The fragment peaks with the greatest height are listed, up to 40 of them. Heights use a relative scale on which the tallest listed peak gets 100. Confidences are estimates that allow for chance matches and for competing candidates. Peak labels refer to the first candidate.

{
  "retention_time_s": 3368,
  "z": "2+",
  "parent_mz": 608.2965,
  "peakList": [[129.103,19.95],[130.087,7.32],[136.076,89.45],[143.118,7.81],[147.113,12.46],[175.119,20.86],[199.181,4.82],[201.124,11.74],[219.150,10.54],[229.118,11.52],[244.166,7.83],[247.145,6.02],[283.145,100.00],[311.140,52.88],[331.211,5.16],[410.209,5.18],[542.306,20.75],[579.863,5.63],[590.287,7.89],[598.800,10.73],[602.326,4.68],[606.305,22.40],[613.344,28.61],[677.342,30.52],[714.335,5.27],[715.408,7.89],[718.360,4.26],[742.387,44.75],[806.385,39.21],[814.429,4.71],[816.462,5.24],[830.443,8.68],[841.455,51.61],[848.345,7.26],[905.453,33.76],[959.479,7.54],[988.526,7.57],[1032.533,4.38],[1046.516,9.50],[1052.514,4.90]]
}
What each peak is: y1 (175.119) | y3 (331.211) | y6 (606.305) | y7 (677.342) | y8 (806.385) | y9 (905.453) | y10 (1052.514) | b2 (311.140) | b3 (410.209) | y6-64 (542.306) | y7-64 (613.344) | y8-64 (742.387) | y9-64 (841.455) | y10-64 (988.526) | a2 (283.145) | int(VE-28) (201.124) | int(FV-28) (219.150) | int(VE) (229.118) | int(FV) (247.145) | imm. Y (136.076)
Assignment: YFVEAGAM(ox)GVR
P(correct): 0.99
Modifications: oxidation on M8; Molecular formula: C54H82N14O16S; Calculated monoisotopic mass: 1214.5754 Da; Intensity explained: 80%; Backbone bonds with an ion: 7 of 10; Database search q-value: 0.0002; Protein match: T-complex protein 1 subunit alpha (101742382, A0A8R2AFN9); Neutral mass: 1214.578 Da; Order not shown by the fragments: G6-M8, G9-V10

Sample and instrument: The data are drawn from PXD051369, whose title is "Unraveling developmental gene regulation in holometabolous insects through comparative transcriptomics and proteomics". organism=Bombyx mori. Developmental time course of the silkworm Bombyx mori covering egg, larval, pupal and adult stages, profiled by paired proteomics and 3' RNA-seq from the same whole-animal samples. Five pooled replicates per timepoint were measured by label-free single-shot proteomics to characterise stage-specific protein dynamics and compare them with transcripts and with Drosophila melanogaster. Recorded for this sample: material: whole animal; time: pupa, day 3 post-pupation; stage: pupa. Cleaved with trypsin. Data were collected with HCD fragmentation on Orbitrap Exploris 480.